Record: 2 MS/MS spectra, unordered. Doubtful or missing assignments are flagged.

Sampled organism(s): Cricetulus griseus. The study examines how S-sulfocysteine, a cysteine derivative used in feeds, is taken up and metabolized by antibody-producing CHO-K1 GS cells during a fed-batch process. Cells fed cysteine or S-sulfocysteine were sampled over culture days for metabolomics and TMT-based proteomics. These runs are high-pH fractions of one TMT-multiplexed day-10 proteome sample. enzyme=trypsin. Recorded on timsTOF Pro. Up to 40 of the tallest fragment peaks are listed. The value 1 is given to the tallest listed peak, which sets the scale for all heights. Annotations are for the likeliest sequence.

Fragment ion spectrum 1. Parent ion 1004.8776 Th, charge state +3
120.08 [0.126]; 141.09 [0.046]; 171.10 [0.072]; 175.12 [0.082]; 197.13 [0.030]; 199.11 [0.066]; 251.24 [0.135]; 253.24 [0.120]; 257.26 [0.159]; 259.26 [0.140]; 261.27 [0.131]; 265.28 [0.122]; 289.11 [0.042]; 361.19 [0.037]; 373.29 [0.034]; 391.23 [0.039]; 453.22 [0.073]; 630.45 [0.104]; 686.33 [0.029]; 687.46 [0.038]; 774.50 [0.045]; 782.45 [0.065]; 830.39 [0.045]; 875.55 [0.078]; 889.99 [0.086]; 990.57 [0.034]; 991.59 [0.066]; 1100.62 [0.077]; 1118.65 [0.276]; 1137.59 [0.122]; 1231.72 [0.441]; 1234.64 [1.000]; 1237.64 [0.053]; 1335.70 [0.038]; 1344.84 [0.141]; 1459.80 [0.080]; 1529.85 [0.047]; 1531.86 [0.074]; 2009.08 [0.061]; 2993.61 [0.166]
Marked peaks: y1 +R 175.12, y7 782.45, y10 +PEE 1137.59, y11 +P 1234.64, y12 +T 1335.70, b3 +[TMTpro]-LLV 630.45, b4 +G 687.46, b5 +S 774.50, b6 +T 875.55, b7 +D 990.57, b8 +Q 1118.65, b9 +L 1231.72, b11 +LD 1459.80, b8-H2O 1100.62, int TP 199.11, imm F 120.08
Proposed sequence: [TMTpro]-LLVGSTDQLLDAFTPPEEPTLQPAR
ID confidence: almost certain, 99%
Other possibilities: n/a
Calculated monoisotopic mass: 3011.6140 Da
Mass error: -1.0 ppm
Source protein: Ribosome biogenesis protein BOP1 (Bop1, G3HWM5)

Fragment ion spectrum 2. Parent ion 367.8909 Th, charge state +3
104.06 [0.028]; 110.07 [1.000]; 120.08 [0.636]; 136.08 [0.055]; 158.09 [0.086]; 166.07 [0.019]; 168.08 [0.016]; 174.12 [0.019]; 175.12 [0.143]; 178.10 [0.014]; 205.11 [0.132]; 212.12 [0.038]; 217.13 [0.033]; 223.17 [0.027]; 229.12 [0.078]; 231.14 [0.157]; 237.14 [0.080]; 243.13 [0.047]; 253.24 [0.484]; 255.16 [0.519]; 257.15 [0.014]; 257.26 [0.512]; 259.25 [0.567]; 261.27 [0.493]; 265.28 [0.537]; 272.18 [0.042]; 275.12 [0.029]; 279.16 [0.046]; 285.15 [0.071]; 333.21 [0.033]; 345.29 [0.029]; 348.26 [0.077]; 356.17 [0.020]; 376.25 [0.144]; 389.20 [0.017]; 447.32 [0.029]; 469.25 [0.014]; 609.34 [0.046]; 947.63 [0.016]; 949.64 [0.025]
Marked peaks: y1 +R 175.12, y2 +P 272.18, b1 +[TMTpro]-A 376.25, y1-NH3 158.09, a1 348.26, a2 447.32, int AFH 356.17, imm H 110.07, imm F 120.08
Proposed sequence: [TMTpro]-AVAFHPR
ID confidence: less likely, 35%
Other possibilities: [TMTpro]-AAPREPR with an M+1 precursor [less likely, 20%]; none of these [about even, 45%]
The evidence is split between these peptides.